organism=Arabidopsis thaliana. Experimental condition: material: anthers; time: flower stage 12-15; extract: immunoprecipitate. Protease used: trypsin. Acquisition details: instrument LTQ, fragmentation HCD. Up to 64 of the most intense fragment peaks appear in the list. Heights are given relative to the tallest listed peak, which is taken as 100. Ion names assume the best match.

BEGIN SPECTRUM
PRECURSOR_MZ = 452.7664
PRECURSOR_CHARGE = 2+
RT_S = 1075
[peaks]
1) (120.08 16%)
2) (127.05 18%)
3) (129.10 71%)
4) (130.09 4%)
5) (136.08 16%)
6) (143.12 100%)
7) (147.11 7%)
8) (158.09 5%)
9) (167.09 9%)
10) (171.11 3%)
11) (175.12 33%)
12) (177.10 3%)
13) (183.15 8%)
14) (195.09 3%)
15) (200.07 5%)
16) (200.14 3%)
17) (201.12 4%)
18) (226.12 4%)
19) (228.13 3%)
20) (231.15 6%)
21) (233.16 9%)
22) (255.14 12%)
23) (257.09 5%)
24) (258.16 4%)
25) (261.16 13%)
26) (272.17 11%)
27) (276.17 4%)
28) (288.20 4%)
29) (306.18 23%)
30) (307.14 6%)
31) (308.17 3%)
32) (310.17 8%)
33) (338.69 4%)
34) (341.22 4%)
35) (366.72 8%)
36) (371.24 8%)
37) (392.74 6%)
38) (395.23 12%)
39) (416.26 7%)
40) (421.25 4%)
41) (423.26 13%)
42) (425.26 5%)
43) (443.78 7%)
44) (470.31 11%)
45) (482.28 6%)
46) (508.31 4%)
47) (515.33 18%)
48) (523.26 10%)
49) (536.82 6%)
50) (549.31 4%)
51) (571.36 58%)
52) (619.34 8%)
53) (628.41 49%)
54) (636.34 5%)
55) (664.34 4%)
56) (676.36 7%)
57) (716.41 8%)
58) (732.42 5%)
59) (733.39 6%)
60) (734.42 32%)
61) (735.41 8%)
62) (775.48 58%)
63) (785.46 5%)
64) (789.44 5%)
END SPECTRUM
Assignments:
mz,ion
175.12,y1
272.17,y2
371.24,y3
470.31,y4
571.36,y5
734.42,y6
171.11,b1
158.09,y1-NH3
255.14,y2-NH3
716.41,y6-H2O
143.12,a1
306.18,a2
136.08,immonium Y
Interpretation: [Carbamidomethyl]-LYTVVPR
Match confidence: 90%
Modified residues: carbamidomethylation on the N-terminus
Elemental formula: C42H69N11O11
Calculated monoisotopic mass: 903.5178 Da
Error: +0.5 ppm
Backbone bonds with an ion: 6 of 6